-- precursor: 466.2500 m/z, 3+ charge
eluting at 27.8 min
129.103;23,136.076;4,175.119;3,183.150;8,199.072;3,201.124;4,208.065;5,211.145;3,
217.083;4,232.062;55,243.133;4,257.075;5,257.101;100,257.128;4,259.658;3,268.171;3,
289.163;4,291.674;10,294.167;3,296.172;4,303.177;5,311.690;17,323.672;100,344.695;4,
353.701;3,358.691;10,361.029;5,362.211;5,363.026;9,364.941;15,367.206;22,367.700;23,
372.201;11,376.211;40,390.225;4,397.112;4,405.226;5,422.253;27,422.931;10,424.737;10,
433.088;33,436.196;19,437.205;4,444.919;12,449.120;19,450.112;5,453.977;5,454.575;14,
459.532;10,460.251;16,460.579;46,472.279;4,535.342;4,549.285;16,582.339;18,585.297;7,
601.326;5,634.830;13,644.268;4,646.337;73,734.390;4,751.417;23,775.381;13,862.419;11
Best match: KVGHLSEPLM[Oxidation]NR
ID confidence: high, 90%
Formula: C59H101N19O18S; Explained intensity: 60%; Protein match: FAST kinase domain-containing protein 4 (TBRG4, Q969Z0); Position in protein: 230-241; Measured neutral mass: 1395.728 Da
Peaks accounted for:
y1: 175.12
int(SE-H2O): 199.07
int(LS): 201.12
b2-NH3: 211.15
int(SE): 217.08
b5-NH3^2: 259.66
b5^2: 268.17
y2: 289.16
y5-CH4SO^2: 291.67
b6-NH3^2: 303.18
b6^2: 311.69
y5^2: 323.67
b7-H2O^2: 367.21
b7-NH3^2: 367.70
y3-CH4SO: 372.20
b7^2: 376.21
b4-NH3: 405.23
b4: 422.25
b8^2: 424.74
y3: 436.20
prec-CH4SO^3: 444.92
prec-H2O^3: 460.25
prec-NH3^3: 460.58
b9-H2O^2: 472.28
b5: 535.34
y4: 549.29
y5-CH4SO: 582.34
y10^2: 585.30
y11^2: 634.83
y5: 646.34
b7-NH3: 734.39
b7: 751.42
y6: 775.38
y7: 862.42

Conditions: The origin of the sample is Homo sapiens. Ion dissociation was performed by HCD.